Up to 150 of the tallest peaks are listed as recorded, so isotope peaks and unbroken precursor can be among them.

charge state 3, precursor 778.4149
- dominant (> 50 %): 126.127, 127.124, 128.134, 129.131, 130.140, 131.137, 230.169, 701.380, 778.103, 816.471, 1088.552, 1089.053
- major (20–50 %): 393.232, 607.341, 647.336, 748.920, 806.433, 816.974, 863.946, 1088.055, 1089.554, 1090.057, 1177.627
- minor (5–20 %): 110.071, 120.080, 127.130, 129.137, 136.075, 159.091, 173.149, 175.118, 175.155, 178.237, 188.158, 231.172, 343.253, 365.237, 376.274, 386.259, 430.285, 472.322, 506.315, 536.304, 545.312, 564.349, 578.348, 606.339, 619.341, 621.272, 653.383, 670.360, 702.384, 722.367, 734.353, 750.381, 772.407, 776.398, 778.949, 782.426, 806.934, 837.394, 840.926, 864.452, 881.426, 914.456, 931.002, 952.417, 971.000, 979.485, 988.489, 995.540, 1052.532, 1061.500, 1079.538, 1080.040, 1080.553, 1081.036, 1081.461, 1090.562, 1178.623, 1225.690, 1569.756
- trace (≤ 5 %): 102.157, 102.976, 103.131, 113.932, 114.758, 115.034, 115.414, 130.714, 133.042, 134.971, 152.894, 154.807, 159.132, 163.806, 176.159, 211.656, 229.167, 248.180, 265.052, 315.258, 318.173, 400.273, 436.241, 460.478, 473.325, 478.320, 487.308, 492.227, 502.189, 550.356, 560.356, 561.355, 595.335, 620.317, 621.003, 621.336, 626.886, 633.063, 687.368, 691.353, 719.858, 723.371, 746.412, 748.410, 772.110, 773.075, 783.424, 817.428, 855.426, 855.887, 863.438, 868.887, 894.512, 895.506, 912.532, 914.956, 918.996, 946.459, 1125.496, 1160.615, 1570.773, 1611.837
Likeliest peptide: [+229.1629]-YLFELK[+229.1629]EDDDAC[+57.0215]K[+229.1629], 99%
Elemental formula: C96[13C]12H168N19[15N]3O32S
Monoisotopic mass: 2332.2229 Da
Intensity explained: 49%
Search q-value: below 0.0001
Observed mass: 2332.223 Da
Order taken from the database: none
Annotated peaks:
376.274 → y1
536.304 → y2
607.341 → y3
722.367 → y4
837.394 → y5
952.417 → y6
1081.461 → y7
719.858 → y8++
776.398 → y9++
840.926 → y10++
914.456 → y11++
971.000 → y12++
393.232 → b1
506.315 → b2
653.383 → b3
782.426 → b4
626.886 → b6++
748.920 → b8++
806.433 → b9++
863.946 → b10++
979.485 → b12++
855.426 → b10-NH3++
365.237 → a1
478.320 → a2
772.407 → p-H2O+++
120.080 → imm F
133.042 → imm C(cam)
136.075 → imm Y
230.169 → cleaved tag
126.127 → reporter ion
127.124 → reporter ion
127.130 → reporter ion
128.134 → reporter ion
129.131 → reporter ion
129.137 → reporter ion
130.140 → reporter ion
131.137 → reporter ion
231.172 → cleaved tag isotope
723.371 → y4 isotope
783.424 → b4 isotope
806.934 → b9++ isotope
864.452 → b10++ isotope
914.956 → y11++ isotope

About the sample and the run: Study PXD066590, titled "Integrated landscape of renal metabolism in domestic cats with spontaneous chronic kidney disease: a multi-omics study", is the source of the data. Species of origin: Felis catus. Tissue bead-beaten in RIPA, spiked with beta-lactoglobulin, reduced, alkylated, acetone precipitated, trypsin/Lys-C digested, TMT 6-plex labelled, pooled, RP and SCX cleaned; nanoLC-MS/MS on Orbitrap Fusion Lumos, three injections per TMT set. Conditions of this sample: material: kidney cortex. Enzymatic digestion was performed using trypsin. Run on Orbitrap Fusion Lumos.